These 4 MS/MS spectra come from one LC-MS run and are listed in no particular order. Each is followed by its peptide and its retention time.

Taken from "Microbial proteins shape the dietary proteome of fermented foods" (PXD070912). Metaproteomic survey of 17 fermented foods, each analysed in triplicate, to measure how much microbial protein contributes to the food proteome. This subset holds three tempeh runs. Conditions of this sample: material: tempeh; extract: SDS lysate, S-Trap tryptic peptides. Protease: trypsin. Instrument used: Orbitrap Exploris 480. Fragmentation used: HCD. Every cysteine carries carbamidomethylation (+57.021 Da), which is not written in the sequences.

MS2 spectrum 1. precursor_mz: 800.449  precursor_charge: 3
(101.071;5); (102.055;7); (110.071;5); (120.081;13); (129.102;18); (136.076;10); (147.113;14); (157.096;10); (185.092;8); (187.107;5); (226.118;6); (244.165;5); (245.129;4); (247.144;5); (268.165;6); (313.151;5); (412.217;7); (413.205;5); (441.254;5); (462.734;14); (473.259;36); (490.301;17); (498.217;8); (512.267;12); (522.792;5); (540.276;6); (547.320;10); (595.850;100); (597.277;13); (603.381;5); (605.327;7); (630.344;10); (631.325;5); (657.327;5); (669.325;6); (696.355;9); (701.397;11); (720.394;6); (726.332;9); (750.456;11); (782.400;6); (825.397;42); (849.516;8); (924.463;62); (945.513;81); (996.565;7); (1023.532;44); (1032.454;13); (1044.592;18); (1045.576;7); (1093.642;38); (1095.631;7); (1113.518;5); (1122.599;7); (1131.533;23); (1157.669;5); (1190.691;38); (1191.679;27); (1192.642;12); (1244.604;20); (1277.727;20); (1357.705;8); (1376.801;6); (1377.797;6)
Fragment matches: Imm-E = 102.055 | Imm-F = 120.081 | y1-H2O = 129.102 | y1 = 147.113 | internal SP-CO = 157.096 | internal SP = 185.092 | internal VS = 187.107 | internal PF = 245.129 | y4 = 490.301 | b5 = 498.217 | y9++ = 547.320 | y10++ = 595.850 | y5 = 603.381 | b7 = 696.355 | internal PPFVFL = 701.397 | y6 = 750.456 | b8 = 825.397 | y7 = 849.516 | b9 = 924.463 | b10 = 1023.532 | y9 = 1093.642 | b11 = 1122.599 | y10 = 1190.691 | y11 = 1277.727 | y12 = 1376.801 | y12 13C = 1377.797
Possible sequences:
#1 VPGEDVVEVVVSPPFVFLPFVK (prob. 98%)
Likely also present: VFDGELQEGGVLIVPQNFAVAAK/3 at m/z 801.10, with b2 = 247.144 | y9 = 945.513 | b10 = 1032.454 | b11 = 1131.533 | y11 = 1157.669 | b12 = 1244.604
Eluted at 123.0 min

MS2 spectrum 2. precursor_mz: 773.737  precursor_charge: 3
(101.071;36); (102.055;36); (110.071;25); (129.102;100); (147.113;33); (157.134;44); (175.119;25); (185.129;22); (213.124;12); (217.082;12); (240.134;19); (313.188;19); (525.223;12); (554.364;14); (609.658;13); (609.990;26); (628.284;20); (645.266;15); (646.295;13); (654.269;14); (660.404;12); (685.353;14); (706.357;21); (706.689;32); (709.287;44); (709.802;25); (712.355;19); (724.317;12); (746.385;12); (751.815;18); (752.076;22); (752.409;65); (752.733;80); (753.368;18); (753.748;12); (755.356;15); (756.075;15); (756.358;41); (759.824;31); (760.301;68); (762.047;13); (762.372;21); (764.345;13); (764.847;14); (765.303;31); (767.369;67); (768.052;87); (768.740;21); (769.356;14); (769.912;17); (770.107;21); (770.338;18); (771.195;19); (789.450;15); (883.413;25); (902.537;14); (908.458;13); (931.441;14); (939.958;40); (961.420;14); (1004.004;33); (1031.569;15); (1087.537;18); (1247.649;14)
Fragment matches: Imm-Q = 101.071 | Imm-E = 102.055 | y1-H2O = 129.102 | y1 = 147.113 | a2 = 157.134 | b2 = 185.129 | b3 = 313.188 | b5 = 554.364 | y5 = 660.404 | y17+++ = 712.355 | parent-NH3+++ = 768.052 | y6 = 789.450 | y14++ = 883.413 | y7 = 902.537 | y15-NH3++ = 931.441 | y15++ = 939.958 | y16++ = 1004.004 | y8 = 1031.569 | y10 = 1247.649
Possible sequences:
#1 ALQKIM[Oxidation]ENQSEELEEKQKK (prob. 99%)
Eluted at 36.3 min

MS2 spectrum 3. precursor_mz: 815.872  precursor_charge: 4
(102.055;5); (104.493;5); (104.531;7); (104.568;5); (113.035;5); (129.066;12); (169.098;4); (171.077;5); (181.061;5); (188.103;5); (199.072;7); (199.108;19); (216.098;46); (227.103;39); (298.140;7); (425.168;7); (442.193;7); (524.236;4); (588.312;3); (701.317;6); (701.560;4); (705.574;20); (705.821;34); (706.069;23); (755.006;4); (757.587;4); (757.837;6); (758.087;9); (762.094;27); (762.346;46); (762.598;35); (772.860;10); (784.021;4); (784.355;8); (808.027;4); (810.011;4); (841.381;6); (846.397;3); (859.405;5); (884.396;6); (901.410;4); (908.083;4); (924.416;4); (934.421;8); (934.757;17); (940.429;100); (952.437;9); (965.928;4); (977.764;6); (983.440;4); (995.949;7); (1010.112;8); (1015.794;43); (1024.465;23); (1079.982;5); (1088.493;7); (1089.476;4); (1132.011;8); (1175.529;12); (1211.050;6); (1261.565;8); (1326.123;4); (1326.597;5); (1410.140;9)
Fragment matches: Imm-E = 102.055 | internal PA = 169.098 | a2 = 188.103 | b2-NH3 = 199.072 | internal PE-CO = 199.108 | b2 = 216.098 | internal PE = 227.103 | internal EPA = 298.140 | b4-NH3 = 425.168 | b4 = 442.193 | internal PEPAE = 524.236 | y6 = 588.312 | y21+++ = 755.006 | y29++++ = 762.094 | y29++++ 13C = 762.346 | y29++++ 13C2 = 762.598 | y22+++ = 784.021 | y22+++ 13C = 784.355 | y24+++ = 841.381 | y8 = 846.397 | y15++ = 859.405 | y25+++ = 884.396 | y26+++ = 908.083 | y27+++ = 940.429 | y17++ = 952.437 | y28+++ = 983.440 | y18++ = 995.949 | y29+++ = 1015.794 | y19++ = 1024.465 | y20-NH3++ = 1079.982 | y20++ = 1088.493 | y21++ = 1132.011 | y22++ = 1175.529 | y23++ = 1211.050 | y24++ = 1261.565 | y27++ = 1410.140
Possible sequences:
#1 TNPEPAETASSQGSGENEENKEKEESSAPAR (prob. 99%)
Eluted at 34.7 min

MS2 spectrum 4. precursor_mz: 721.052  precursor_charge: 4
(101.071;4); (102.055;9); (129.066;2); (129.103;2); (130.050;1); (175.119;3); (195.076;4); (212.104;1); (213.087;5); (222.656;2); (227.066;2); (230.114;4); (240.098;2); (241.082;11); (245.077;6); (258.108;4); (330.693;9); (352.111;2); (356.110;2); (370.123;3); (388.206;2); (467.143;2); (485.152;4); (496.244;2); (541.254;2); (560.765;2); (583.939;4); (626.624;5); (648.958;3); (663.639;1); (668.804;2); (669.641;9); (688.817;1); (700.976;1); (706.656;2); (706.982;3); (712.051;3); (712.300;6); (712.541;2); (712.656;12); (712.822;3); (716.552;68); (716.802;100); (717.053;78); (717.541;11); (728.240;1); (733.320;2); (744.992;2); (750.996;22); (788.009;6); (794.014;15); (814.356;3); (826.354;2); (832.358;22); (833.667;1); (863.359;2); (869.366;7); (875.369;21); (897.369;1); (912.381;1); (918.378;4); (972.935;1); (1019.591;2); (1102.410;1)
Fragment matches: a1 = 101.071 | Imm-E = 102.055 | y1 = 175.119 | y3++ = 222.656 | internal ED-H2O = 227.066 | a2 = 230.114 | b2-H2O = 240.098 | b2-NH3 = 241.082 | internal ED = 245.077 | b2 = 258.108 | y5++ = 330.693 | b3-NH3 = 370.123 | y6++ = 388.206 | b4-NH3 = 485.152 | y8++ = 496.244 | y13+++ = 541.254 | y9++ = 560.765 | y14+++ = 583.939 | y15+++ = 626.624 | y11++ = 668.804 | y16+++ = 669.641 | y17+++ = 712.656 | parent-H2O++++ = 716.552 | parent-NH3++++ = 716.802 | parent-NH3++++ 13C = 717.053 | b6-H2O = 728.240 | y12++ = 733.320 | y18+++ = 750.996 | y19+++ = 794.014 | y20+++ = 832.358 | y21+++ = 875.369 | y22+++ = 918.378 | b18-H2O++ = 1102.410
Possible sequences:
#1 QEEDEDEEQQRESEESEDSELRR (prob. 99%)
Eluted at 36.9 min